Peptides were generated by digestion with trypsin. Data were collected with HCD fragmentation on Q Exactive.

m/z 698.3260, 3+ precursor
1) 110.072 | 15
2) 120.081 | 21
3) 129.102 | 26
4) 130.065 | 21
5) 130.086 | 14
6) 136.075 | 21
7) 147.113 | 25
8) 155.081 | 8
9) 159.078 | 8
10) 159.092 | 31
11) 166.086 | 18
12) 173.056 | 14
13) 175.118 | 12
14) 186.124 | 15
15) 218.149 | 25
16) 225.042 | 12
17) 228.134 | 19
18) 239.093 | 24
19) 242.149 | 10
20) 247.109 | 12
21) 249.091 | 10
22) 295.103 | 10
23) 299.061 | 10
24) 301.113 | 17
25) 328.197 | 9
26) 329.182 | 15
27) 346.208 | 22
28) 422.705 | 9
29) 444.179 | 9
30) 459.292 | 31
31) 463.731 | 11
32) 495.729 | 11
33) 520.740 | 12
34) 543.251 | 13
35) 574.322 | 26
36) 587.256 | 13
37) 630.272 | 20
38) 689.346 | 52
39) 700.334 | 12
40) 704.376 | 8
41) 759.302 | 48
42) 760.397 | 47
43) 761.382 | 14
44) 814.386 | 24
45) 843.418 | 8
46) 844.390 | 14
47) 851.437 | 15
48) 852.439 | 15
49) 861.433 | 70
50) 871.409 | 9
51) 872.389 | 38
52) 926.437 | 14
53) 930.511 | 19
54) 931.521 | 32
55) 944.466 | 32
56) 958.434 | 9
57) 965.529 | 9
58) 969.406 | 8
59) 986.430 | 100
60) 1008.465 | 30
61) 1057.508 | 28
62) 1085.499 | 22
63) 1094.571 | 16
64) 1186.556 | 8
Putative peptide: GDDRWELNVM(+15.99)TADDLQAK, 99%
Mods: oxidation on M10; Molecular formula: C87H137N25O33S; Calculated monoisotopic mass: 2091.9531 Da; Precursor mass error: +1.4 ppm; Bond coverage: 13 of 17; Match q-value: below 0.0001; Residues the ladder does not order: G1-D2, D3-R4, W5-E6, T11-A12
Explained peaks:
1) 110.072 | 15 (?)
2) 120.081 | 21 (?)
3) 129.102 | 26 (y(1)-H2O)
4) 130.065 | 21 (?)
5) 130.086 | 14 (y(1)-NH3)
6) 136.075 | 21 (?)
7) 147.113 | 25 (y(1))
8) 155.081 | 8 (?)
9) 159.078 | 8 (?)
10) 159.092 | 31 (imm(W))
11) 166.086 | 18 (?)
12) 173.056 | 14 (b(2))
13) 175.118 | 12 (?)
14) 186.124 | 15 (?)
15) 218.149 | 25 (y(2))
16) 225.042 | 12 (?)
17) 228.134 | 19 (int. LN)
18) 239.093 | 24 (?)
19) 242.149 | 10 (int. LQ)
20) 247.109 | 12 (int. VM(+15.99))
21) 249.091 | 10 (int. M(+15.99)T)
22) 295.103 | 10 (?)
23) 299.061 | 10 (?)
24) 301.113 | 17 (?)
25) 328.197 | 9 (y(3)-H2O)
26) 329.182 | 15 (y(3)-NH3)
27) 346.208 | 22 (y(3))
28) 422.705 | 9 (y(8)-NH3^2)
29) 444.179 | 9 (b(4))
30) 459.292 | 31 (y(4))
31) 463.731 | 11 (?)
32) 495.729 | 11 (y(9)-H2O^2)
33) 520.740 | 12 (?)
34) 543.251 | 13 (b(9)^2)
35) 574.322 | 26 (y(5))
36) 587.256 | 13 (int. DRWE)
37) 630.272 | 20 (?)
38) 689.346 | 52 (y(6))
39) 700.334 | 12 (?)
40) 704.376 | 8 (?)
41) 759.302 | 48 (b(6))
42) 760.397 | 47 (?)
43) 761.382 | 14 (?)
44) 814.386 | 24 (?)
45) 843.418 | 8 (y(8)-H2O)
46) 844.390 | 14 (a(7))
47) 851.437 | 15 (?)
48) 852.439 | 15 (?)
49) 861.433 | 70 (y(8))
50) 871.409 | 9 (?)
51) 872.389 | 38 (b(7))
52) 926.437 | 14 (?)
53) 930.511 | 19 (?)
54) 931.521 | 32 (?)
55) 944.466 | 32 (y(9)-CH4SO)
56) 958.434 | 9 (a(8))
57) 965.529 | 9 (?)
58) 969.406 | 8 (b(8)-NH3)
59) 986.430 | 100 (b(8))
60) 1008.465 | 30 (y(9))
61) 1057.508 | 28 (a(9))
62) 1085.499 | 22 (b(9))
63) 1094.571 | 16 (?)
64) 1186.556 | 8 (?)